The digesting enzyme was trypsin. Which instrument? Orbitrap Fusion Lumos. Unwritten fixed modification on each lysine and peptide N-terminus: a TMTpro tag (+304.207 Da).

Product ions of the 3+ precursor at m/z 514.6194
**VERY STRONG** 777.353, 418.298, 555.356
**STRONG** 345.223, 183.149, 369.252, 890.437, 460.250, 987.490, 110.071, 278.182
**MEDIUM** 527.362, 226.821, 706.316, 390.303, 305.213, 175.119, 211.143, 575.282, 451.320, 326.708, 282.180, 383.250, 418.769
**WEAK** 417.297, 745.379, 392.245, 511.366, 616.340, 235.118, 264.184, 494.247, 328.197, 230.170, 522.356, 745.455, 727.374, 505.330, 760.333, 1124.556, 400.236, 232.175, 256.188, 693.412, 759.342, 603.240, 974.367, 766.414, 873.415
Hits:
1. IHPIAMDDGLR, 99%
Elemental formula: C61[13C]7H113N17[15N]2O19S
Matched intensity: 85%
Backbone bonds with an ion: 9 of 10
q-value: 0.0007
Precursor neutral mass: 1540.836 Da
Order taken from the database: G9-L10
Ion assignments: y7 777.353, b1 418.298, b2 555.356, y3 345.223, internal PI-CO 183.149, y8 890.437, y4 460.250, y9 987.490, immonium H 110.071, b2(2+) 278.182, a2 527.362, y6 706.316, a1 390.303, intact tag 305.213, y1 175.119, internal PI 211.143, y5 575.282, b3(2+) 326.708, internal PIA 282.180, b4(2+) 383.250, b5(2+) 418.769, internal HP 235.118, y9(2+) 494.247, y3-NH3 328.197, y7-NH3 760.333, y10 1124.556, y7-H2O 759.342, y8-NH3 873.415